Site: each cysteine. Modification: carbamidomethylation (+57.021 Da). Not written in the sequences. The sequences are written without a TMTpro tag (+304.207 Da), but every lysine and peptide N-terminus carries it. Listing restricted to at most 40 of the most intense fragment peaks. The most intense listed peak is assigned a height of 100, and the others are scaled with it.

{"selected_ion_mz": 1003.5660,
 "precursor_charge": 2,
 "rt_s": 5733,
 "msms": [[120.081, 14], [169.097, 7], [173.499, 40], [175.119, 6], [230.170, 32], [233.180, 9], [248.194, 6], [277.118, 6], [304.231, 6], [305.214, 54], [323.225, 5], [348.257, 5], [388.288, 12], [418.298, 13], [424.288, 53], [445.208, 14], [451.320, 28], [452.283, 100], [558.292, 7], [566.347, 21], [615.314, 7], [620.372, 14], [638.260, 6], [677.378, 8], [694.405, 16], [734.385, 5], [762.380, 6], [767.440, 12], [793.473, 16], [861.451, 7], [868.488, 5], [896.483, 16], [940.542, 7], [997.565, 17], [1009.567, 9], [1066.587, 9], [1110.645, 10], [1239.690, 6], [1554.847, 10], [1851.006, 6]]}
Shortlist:
* FPAFELGFVQKD - 99%
Mods: only the fixed ones
Elemental formula: C84[13C]14H146N16[15N]4O24
Calculated mass: 2005.1170 Da
Precursor error: +0.2 ppm
Explained intensity: 69%
Bonds covered: 9 of 11
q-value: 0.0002
Order not fixed by the main ion series: P2-A3, K11-D12
Fragment matches:
mz,ion
120.081,immonium F
169.097,internal PA
277.118,internal FE
305.214,intact tag
424.288,a(1)
445.208,internal PAFE
452.283,b(1)
558.292,internal PAFEL
566.347,y(2)
615.314,internal PAFELG
620.372,b(3)
677.378,y(3)-17
694.405,y(3)
767.440,b(4)
793.473,y(4)
868.488,a(5)
896.483,b(5)
940.542,y(5)
997.565,y(6)
1009.567,b(6)
1066.587,b(7)
1110.645,y(7)
1239.690,y(8)
1554.847,y(11)

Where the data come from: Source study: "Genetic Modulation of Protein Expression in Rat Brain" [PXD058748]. The sample under study is from Rattus norvegicus. Conditions of this sample: material: whole brain. Proteins were subjected to digestion with trypsin. For these measurements the instrument was Orbitrap Fusion and fragmentation was done by HCD.